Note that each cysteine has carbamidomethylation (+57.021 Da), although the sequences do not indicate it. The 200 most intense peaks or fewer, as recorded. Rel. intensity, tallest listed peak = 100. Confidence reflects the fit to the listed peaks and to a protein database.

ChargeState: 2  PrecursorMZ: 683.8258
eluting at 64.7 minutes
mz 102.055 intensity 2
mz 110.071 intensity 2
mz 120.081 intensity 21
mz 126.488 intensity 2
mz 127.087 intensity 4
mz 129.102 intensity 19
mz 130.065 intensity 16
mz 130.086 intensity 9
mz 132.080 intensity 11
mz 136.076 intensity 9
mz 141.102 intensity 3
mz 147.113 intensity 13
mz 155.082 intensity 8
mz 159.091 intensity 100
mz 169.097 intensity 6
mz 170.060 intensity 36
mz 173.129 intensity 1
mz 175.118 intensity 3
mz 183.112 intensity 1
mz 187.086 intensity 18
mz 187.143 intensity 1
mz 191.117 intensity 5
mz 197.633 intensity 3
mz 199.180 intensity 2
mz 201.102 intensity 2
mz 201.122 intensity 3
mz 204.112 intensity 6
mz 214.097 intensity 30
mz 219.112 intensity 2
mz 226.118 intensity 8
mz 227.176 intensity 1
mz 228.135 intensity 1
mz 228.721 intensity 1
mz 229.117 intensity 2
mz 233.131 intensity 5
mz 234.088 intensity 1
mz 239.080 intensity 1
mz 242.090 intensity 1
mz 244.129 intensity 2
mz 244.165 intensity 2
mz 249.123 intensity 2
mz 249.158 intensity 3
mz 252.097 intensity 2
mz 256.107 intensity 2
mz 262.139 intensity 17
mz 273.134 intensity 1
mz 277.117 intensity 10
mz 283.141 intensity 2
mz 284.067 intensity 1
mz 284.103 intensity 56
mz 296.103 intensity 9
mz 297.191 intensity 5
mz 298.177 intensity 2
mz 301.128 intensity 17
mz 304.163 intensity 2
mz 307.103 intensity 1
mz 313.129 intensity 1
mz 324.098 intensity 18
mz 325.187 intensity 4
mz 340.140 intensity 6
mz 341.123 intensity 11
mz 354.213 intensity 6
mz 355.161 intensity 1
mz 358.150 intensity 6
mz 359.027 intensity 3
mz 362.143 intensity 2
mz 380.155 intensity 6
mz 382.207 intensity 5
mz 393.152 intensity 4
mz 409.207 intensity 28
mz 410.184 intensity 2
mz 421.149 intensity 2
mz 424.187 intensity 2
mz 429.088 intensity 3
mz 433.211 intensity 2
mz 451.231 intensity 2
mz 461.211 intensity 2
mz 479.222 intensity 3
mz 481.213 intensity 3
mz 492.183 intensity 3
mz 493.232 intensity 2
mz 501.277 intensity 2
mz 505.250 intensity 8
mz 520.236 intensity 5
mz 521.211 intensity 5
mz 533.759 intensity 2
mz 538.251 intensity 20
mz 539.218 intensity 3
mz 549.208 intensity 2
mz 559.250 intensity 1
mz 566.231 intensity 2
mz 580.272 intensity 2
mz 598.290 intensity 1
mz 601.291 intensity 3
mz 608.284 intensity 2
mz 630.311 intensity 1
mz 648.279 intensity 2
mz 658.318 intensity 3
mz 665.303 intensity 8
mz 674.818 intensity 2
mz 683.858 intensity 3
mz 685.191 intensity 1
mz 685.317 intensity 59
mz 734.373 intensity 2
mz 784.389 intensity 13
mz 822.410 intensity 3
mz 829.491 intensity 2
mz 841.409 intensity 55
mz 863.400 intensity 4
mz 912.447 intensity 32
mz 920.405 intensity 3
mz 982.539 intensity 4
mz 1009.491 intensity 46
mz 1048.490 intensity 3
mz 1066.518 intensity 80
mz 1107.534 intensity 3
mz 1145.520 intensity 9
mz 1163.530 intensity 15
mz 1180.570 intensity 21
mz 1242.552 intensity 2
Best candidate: WNGPAGVFEFDK [very high]
Mods: none
Formula: C65H87N15O18
Calculated monoisotopic mass: 1365.6354 Da
Precursor mass error: +1.2 ppm
Share of listed intensity explained: 63%
Cleavages seen: 10 of 11
Protein: Phosphoglycerate kinase (SMACR_03048, A0A8S8ZW14)
Neutral mass: 1365.637 Da
Order taken from the database: V7-F8
Labelled peaks: 147.11 -> y1 | 262.14 -> y2 | 409.21 -> y3 | 538.25 -> y4 | 784.39 -> y6 | 841.41 -> y7 | 912.45 -> y8 | 1009.49 -> y9 | 505.25 -> y9++ | 1066.52 -> y10 | 533.76 -> y10++ | 1180.57 -> y11 | 301.13 -> b2 | 358.15 -> b3 | 129.10 -> y1-H2O | 130.09 -> y1-NH3 | 244.13 -> y2-H2O | 520.24 -> y4-H2O | 1163.53 -> y11-NH3 | 284.10 -> b2-NH3 | 340.14 -> b3-H2O | 341.12 -> b3-NH3 | 566.23 -> b6-NH3 | 665.30 -> b7-NH3 | 273.13 -> a2 | 674.82 -> parent-H2O++ | 127.09 -> internal GP-CO | 141.10 -> internal PA-CO | 155.08 -> internal GP | 169.10 -> internal PA | 226.12 -> internal GPA | 228.14 -> internal AGV | 249.12 -> internal FE-CO | 277.12 -> internal FE | 283.14 -> internal GPAG | 304.16 -> internal GVF | 325.19 -> internal PAGV | 424.19 -> internal FEF | 102.06 -> imm E | 120.08 -> imm F | 159.09 -> imm W

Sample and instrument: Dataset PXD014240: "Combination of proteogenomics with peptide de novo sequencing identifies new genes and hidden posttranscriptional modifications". Sample source (organism): Sordaria macrospora. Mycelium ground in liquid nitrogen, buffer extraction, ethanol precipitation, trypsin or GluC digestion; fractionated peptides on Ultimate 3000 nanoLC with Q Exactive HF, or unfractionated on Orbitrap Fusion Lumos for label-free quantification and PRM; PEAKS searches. Sample details: strain: R19027 (wild type); genotype: wild type; genome: PRJNA391581; material: mycelium; time: 7 days; medium: BMM liquid medium; method: trypsin digestion, pH 8. The peptides result from digestion with trypsin.